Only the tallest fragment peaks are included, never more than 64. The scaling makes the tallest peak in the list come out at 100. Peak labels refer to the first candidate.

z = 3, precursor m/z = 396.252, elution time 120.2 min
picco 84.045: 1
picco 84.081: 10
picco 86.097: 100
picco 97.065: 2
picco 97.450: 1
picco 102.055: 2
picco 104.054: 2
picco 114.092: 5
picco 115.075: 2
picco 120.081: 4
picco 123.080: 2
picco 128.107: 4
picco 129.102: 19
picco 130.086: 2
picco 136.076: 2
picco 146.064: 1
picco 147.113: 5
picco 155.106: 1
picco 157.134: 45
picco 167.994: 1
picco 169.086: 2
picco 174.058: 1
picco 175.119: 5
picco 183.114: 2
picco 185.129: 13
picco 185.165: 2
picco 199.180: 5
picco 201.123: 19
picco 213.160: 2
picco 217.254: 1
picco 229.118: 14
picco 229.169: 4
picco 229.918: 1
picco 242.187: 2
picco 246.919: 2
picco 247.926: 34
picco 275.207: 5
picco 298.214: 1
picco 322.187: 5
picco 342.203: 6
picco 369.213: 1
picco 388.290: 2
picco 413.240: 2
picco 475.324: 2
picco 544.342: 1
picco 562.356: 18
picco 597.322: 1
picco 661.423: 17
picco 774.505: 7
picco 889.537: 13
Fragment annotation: 84.081 [imm. K-NH3], 86.097 [imm. L/I], 129.102 [y1-H2O], 130.086 [y1-NH3], 147.113 [y1], 157.134 [a2], 183.114 [internal SL-H2O], 185.129 [b2], 185.165 [internal IV-CO], 201.123 [internal SL], 213.160 [internal IV], 229.118 [internal ID], 242.187 [internal LK], 275.207 [y2], 298.214 [b3], 342.203 [internal LID], 388.290 [y3], 413.240 [b4], 475.324 [y4], 544.342 [y5-H2O], 562.356 [y5], 661.423 [y6], 774.505 [y7], 889.537 [y8]
What it could be:
  ALIDIVSSLKK	confident
Mods: none
Monoisotopic mass: 1185.7333 Da
Matched intensity: 77%
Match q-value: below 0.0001
Species: Mus musculus
Neutral mass: 1185.734 Da

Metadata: Source organism: Mus musculus. The sample: material: whole brain lysate immunoprecipitate; treatment: anti-Gαo IP, GTPγS; dose: 100 µM nucleotide; extract: gel plug in-gel tryptic digest. Proteolytic enzyme: trypsin. Measured on Q Exactive Plus.